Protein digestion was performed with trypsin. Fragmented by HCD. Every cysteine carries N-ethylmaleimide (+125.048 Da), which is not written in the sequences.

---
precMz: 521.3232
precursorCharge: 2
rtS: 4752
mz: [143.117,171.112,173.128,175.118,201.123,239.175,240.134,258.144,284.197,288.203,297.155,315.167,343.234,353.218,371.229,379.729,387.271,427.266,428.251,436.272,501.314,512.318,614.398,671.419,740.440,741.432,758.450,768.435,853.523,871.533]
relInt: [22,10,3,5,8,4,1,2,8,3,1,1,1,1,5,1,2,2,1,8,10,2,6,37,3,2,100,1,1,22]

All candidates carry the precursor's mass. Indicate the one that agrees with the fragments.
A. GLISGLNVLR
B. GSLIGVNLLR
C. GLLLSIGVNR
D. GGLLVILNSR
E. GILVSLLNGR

A
Number of matched b and y ions: 14 for A, 7 for B, 7 for C, 1 for D and 7 for E.

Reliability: very high
Peak labels: {"a2+": 143.12, "b2+": 171.11, "int IS-CO": 173.13, "y1+": 175.12, "int IS": 201.12, "int ISG-H2O": 240.13, "int ISG": 258.14, "b3+": 284.20, "y2+": 288.20, "a4+": 343.23, "b4-H2O+": 353.22, "b4+": 371.23, "y7++": 379.73, "y3+": 387.27, "y8-H2O++": 427.27, "b5+": 428.25, "y8++": 436.27, "y4+": 501.31, "precursor-H2O++": 512.32, "y5+": 614.40, "y6+": 671.42, "y7-H2O+": 740.44, "y7-NH3+": 741.43, "y7+": 758.45, "y8-H2O+": 853.52, "y8+": 871.53}